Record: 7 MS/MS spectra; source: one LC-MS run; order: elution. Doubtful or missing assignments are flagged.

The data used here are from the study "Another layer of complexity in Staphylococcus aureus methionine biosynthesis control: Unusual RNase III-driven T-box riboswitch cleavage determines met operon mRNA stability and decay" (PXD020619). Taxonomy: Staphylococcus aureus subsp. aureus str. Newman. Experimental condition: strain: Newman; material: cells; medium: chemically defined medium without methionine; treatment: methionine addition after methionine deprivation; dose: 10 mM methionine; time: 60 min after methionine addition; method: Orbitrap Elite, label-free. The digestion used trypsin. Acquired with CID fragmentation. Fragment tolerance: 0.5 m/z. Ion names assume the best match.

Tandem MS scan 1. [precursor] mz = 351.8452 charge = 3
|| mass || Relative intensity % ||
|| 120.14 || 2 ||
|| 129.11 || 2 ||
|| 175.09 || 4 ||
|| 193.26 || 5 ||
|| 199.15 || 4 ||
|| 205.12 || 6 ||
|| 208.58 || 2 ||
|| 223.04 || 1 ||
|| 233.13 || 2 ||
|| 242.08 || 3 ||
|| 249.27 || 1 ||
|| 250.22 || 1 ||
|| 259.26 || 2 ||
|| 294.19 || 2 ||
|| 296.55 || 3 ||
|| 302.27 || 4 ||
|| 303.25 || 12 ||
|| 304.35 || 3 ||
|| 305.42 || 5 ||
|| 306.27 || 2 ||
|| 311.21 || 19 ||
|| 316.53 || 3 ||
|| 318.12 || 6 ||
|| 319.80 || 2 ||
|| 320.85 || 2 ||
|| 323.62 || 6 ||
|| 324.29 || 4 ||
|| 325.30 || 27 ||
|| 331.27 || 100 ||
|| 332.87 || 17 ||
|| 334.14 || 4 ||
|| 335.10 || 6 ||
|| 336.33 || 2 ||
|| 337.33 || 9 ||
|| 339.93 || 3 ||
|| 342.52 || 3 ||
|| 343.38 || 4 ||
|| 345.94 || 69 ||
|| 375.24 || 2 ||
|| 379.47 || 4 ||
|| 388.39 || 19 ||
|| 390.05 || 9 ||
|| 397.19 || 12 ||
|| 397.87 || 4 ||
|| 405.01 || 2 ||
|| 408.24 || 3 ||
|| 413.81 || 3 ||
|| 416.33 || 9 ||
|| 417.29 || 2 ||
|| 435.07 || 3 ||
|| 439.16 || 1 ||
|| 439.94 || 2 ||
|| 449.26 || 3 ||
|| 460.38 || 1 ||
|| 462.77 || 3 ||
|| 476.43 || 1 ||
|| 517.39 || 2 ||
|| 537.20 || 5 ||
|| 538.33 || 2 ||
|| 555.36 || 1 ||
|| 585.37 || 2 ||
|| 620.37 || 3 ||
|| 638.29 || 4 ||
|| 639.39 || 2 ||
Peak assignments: 175.09 y1, 303.25 y2, 332.87 y5 2+, 345.94 p-H2O 3+, 388.39 y6 2+, 390.05 b3, 416.33 y3, 417.29 y3 iso1, 517.39 y4, 537.20 b4, 538.33 b4 iso1, 638.29 b5, 639.39 b5 iso1
Peptide call: M[Oxidation]ME[Dehydrated]FTIKR [tentative]; else M[Oxidation]MEFT[Dehydrated]IKR [speculative]; else MM[Oxidation]E[Dehydrated]FTIKR [speculative]

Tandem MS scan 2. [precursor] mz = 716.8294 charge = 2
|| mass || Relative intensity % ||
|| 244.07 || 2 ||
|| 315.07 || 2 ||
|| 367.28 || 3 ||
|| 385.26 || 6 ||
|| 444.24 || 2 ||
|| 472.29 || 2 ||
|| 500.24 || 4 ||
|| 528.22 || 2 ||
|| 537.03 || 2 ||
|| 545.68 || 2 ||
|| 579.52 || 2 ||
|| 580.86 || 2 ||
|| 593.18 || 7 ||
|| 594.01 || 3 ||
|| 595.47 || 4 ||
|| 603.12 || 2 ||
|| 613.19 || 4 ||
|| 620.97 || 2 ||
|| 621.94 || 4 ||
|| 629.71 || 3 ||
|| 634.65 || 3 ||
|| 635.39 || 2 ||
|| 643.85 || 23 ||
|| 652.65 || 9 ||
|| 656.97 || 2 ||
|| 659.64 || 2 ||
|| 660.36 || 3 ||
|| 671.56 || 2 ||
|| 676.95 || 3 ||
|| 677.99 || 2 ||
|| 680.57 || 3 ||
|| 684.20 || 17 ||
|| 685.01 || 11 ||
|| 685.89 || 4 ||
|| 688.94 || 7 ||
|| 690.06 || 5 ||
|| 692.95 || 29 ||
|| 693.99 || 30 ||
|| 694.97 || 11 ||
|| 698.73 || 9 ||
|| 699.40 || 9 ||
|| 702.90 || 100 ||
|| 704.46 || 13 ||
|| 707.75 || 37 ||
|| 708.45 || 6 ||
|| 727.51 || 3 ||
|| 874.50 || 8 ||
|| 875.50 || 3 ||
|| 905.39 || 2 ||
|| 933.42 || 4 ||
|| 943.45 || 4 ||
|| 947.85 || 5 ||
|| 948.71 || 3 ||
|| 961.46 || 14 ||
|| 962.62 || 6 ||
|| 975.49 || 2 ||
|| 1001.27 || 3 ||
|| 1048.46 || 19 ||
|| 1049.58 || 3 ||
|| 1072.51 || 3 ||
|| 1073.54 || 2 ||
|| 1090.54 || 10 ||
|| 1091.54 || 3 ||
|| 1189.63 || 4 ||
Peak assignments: no ion series assigned
Peptide call: no confident match

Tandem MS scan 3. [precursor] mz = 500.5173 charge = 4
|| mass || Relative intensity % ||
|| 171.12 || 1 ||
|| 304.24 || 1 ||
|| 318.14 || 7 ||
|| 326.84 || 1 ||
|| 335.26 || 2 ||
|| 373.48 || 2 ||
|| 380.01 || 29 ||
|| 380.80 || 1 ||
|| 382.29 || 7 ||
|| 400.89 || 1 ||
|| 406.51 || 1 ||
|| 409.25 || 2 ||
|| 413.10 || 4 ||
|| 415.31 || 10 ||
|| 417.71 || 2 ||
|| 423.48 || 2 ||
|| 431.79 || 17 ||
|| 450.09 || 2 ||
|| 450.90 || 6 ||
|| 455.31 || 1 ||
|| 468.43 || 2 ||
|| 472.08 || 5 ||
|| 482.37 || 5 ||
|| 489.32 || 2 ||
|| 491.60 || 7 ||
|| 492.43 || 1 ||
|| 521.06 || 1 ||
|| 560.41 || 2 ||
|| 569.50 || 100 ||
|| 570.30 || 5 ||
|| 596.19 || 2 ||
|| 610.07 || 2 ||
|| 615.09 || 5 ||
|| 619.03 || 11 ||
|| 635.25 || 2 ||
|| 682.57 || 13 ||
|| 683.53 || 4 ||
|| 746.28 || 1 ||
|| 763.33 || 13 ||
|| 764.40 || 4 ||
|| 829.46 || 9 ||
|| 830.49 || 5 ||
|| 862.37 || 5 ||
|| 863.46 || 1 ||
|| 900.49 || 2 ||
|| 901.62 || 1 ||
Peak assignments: 380.01 y9 3+, 413.10 y10 3+, 431.79 b8 2+, 472.08 b5, 560.41 y9-H2O 2+, 569.50 y9 2+, 596.19 y15 3+, 615.09 y16 3+, 619.03 y10 2+, 682.57 y11 2+, 763.33 b7, 862.37 b8, 863.46 b8 iso1
Peptide call: [Carbamidomethyl]-VGGSNYQVPVEVRPERR [fair]

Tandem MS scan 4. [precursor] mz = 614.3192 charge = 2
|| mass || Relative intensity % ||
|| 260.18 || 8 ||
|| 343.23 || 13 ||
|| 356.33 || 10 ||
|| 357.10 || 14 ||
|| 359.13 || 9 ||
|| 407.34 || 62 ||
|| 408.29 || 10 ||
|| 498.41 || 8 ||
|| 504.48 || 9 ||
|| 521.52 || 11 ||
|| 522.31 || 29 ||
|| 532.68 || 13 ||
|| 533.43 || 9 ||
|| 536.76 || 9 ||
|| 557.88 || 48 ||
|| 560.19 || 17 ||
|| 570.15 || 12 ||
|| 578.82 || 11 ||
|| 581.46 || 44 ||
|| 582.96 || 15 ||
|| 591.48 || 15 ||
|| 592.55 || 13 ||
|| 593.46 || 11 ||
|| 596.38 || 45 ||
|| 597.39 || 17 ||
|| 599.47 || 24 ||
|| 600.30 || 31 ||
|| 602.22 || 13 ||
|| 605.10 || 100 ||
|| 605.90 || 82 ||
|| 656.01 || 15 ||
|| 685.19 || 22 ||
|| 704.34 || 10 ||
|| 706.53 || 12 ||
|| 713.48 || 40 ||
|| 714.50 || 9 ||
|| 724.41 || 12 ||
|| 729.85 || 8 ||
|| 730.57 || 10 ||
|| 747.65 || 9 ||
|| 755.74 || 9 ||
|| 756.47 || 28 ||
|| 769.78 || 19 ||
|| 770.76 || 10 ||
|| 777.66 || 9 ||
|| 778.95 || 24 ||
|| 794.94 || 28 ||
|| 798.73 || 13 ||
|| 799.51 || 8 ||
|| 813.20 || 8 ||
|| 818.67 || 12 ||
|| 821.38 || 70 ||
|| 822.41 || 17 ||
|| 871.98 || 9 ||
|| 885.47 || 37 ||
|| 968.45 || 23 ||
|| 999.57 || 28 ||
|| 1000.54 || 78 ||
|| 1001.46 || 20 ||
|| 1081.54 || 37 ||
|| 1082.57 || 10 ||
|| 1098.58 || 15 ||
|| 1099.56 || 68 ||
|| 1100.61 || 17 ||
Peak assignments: 260.18 y2, 343.23 b3, 407.34 y3, 408.29 y3 iso1, 522.31 y4, 605.10 p-H2O 2+, 756.47 y6, 821.38 b7, 822.41 b7 iso1, 885.47 y7, 968.45 b8, 1000.54 y8, 1001.46 y8 iso1, 1081.54 b9, 1099.56 y9, 1100.61 y9 iso1
Peptide call: KVDEAYN[Deamidated]FLK [firm]
Modifications: deamidation on N7
Share of listed intensity explained: 42%
Bond coverage: 8 of 9
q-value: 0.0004
From protein: Small ribosomal subunit protein uS2 (rpsB, A6QGF6)
Location: 49-58
Taxon: Staphylococcus aureus

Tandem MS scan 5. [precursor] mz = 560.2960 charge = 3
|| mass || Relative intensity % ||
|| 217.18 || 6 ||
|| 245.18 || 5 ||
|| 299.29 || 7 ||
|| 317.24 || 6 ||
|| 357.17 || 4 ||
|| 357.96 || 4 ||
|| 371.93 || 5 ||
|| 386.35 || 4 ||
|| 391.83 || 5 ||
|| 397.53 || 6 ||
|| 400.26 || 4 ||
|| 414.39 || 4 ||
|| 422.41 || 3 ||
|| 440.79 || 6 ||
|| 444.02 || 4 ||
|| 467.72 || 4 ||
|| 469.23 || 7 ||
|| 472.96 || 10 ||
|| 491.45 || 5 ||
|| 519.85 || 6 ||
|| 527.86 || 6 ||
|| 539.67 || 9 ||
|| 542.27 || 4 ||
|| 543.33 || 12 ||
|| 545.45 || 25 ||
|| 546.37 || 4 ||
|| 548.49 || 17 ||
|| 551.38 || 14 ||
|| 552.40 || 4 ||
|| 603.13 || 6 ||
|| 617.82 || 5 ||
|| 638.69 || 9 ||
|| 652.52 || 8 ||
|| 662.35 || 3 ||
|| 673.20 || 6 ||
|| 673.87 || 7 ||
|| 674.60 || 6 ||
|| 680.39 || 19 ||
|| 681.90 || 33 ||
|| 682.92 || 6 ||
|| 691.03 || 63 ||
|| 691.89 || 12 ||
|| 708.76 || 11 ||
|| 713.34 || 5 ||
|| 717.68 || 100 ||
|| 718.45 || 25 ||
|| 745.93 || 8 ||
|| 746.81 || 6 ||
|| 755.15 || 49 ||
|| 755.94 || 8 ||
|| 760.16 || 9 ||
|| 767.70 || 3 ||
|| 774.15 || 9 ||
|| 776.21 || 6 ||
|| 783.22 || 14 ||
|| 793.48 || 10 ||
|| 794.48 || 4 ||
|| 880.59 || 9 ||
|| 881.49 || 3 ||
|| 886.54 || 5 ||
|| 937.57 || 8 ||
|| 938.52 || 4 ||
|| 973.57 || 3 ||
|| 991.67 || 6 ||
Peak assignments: 299.29 b2, 422.41 y3, 440.79 y7 2+, 551.38 y4, 552.40 y4 iso1, 680.39 y5, 681.90 y11-H2O 2+, 691.03 y11 2+, 755.15 y12 2+, 793.48 y6, 794.48 y6 iso1, 880.59 y7, 881.49 y7 iso1, 886.54 b7, 937.57 y8, 938.52 y8 iso1
Peptide call: [Carbamidomethyl]-IKEQWGSLEEFKK [tentative]; else IK[Carbamidomethyl]EQWGSLEEFKK [speculative]

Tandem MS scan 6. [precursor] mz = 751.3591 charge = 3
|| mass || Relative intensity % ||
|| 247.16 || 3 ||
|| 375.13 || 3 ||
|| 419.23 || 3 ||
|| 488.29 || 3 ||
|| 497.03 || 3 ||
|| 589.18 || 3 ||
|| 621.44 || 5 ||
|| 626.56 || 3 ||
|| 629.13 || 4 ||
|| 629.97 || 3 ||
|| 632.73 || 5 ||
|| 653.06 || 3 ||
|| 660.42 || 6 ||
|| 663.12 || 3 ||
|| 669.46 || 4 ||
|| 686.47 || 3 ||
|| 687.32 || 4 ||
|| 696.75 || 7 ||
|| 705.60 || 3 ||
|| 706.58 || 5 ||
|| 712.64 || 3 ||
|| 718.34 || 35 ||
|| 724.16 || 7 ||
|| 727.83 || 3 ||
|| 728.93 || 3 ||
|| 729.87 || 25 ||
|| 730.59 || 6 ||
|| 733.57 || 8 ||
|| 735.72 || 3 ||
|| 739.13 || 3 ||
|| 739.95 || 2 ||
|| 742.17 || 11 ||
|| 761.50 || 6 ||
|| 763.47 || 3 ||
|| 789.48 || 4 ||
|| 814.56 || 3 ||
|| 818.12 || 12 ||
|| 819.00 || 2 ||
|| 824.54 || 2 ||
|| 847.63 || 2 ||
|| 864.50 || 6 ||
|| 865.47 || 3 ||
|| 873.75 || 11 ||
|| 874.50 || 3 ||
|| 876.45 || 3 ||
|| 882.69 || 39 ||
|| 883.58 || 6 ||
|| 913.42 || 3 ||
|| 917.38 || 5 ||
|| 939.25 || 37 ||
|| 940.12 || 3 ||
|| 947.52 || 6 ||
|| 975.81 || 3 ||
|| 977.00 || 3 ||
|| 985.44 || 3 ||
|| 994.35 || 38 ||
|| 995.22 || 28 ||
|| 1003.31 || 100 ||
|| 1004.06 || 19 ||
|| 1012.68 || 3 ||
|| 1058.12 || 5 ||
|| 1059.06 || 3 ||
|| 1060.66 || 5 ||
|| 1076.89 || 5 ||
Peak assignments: 247.16 b2, 375.13 b3, 419.23 y4, 488.29 b4, 718.34 y19 3+, 818.12 y15 2+, 882.69 y16 2+, 939.25 y17 2+, 1003.31 y18 2+
Peptide call: VM[Oxidation]QLEIEESALKN[Deamidated]ESDNASK [good]
Modifications: oxidation on M2 and deamidation on N13
Share of listed intensity explained: 42%
Bond coverage: 6 of 19
From protein: Chaperone protein ClpB (clpB, Q99VB5)
Location: 418-437
Taxon: Staphylococcus aureus

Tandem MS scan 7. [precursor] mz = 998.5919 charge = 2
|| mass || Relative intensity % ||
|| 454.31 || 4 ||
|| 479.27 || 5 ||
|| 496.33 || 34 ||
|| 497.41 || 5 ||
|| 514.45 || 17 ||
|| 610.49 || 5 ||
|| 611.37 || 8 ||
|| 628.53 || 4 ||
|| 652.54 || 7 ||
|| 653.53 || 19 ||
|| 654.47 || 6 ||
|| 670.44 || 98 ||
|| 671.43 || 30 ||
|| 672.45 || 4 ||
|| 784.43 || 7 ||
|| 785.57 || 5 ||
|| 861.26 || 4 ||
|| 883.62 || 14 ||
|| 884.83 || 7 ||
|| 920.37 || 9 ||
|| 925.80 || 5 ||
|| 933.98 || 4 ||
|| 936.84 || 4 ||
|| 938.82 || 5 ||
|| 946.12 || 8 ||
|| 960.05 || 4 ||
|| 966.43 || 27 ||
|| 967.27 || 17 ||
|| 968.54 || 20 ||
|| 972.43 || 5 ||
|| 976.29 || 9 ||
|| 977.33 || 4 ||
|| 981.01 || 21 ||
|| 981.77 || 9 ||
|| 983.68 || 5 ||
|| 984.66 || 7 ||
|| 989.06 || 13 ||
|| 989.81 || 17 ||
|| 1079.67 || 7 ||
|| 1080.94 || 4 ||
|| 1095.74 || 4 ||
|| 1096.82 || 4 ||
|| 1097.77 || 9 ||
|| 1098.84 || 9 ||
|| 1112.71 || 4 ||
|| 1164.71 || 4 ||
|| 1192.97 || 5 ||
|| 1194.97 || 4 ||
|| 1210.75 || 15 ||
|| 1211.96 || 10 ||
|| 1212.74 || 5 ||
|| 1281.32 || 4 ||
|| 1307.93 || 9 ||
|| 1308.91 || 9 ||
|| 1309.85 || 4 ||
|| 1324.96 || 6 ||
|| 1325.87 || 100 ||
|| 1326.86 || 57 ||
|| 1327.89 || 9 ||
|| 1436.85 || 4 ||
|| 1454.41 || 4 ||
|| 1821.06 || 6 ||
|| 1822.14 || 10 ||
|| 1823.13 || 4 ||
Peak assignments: 514.45 a5, 652.54 y5-H2O, 653.53 b6-H2O or y5-NH3, 670.44 y5, 883.62 b8, 984.66 b9, 989.06 p-H2O 2+, 1079.67 b10-H2O, 1095.74 y9-NH3, 1097.77 b10, 1112.71 y9, 1210.75 b11, 1307.93 b12-H2O or y11-NH3, 1308.91 b12-NH3, 1309.85 b12-NH3 iso1, 1324.96 y11, 1325.87 b12, 1326.86 b12 iso1, 1821.06 b16
Peptide call: KVNSLEIVTLLDKPNRR at M+1 [firm]
Modifications: none
Share of listed intensity explained: 52%
Bond coverage: 7 of 16
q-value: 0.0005
From protein: Hypoxanthine-guanine phosphoribosyltransferase (hpt, P65827)
Location: 118-134
Taxon: Staphylococcus aureus